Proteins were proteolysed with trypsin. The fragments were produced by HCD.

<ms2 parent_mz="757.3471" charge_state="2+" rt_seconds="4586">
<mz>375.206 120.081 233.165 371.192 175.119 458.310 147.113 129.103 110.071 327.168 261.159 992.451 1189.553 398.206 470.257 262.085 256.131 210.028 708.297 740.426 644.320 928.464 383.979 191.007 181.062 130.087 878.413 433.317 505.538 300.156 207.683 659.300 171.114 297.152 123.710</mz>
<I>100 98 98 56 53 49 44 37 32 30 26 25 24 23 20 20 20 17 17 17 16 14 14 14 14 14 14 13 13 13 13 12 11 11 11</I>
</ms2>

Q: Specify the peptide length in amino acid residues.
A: Residues: 13.

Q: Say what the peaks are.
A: 147.113 y1, 708.297 y6, 878.413 y8, 992.451 y9, 261.159 b2, 375.206 b3, 129.103 y1-H2O, 130.087 y1-NH3, 233.165 a2, 171.114 int. GL, 262.085 int. NM(ox), 120.081 immonium F

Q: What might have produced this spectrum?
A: FINM(ox)NGLM(ox)ADPMK
Reliability: secure

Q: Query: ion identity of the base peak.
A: m/z 375.206 is assigned as b3, that is, the first 3 residues (FIN), charge 1+.

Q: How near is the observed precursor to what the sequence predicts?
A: The deviation from the calculated m/z of 757.3460 is +1.4 ppm.

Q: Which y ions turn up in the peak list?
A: y1, y6, y8 and y9.

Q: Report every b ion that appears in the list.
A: b2 and b3.